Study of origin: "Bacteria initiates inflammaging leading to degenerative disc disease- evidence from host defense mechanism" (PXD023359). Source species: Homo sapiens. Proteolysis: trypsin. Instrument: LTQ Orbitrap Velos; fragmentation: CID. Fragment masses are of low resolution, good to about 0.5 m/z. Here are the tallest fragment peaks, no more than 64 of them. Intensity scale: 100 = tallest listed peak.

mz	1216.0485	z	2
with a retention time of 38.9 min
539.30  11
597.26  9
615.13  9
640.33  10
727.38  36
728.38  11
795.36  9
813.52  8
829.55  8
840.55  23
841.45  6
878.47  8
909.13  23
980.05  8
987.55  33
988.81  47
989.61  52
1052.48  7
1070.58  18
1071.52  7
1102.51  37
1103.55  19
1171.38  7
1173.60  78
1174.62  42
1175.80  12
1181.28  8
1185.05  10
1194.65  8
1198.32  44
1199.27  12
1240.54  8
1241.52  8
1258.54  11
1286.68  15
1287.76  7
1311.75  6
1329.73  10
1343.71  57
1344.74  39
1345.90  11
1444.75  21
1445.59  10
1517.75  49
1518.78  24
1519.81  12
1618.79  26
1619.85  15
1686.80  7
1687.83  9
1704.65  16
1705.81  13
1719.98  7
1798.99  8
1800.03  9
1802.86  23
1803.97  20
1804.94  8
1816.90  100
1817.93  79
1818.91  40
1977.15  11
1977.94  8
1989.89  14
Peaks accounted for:
539.30 → y4
640.33 → y5
727.38 → y6
840.55 → y7
987.55 → y8
1102.51 → y9
1173.60 → y10
1286.68 → y11
1343.71 → y12
1517.75 → y13
1618.79 → y14
1719.98 → y15
1816.90 → y16
909.13 → y16^2+
988.81 → y17^2+
1070.58 → y18^2+
615.13 → b5
813.52 → b7
1258.54 → b11
1444.75 → b13
1704.65 → b15
980.05 → y17-H2O^2+
597.26 → b5-H2O
795.36 → b7-H2O
1240.54 → b11-H2O
1311.75 → b12-H2O
1686.80 → b15-H2O
728.38 → y6 M+1
841.45 → y7 M+1
1103.55 → y9 M+1
1174.62 → y10 M+1
1287.76 → y11 M+1
1344.74 → y12 M+1
1445.59 → b13 M+1
1518.78 → y13 M+1
1619.85 → y14 M+1
1705.81 → b15 M+1
1817.93 → y16 M+1
First choice: FGSYC(cam)PTTC(pam)GIADFLSTYQTK (very likely)
Chemical formula: C108H159N25O35S2; Precursor mass error: -1.9 ppm; Bond coverage: 15 of 20; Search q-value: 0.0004; Taxon: Homo sapiens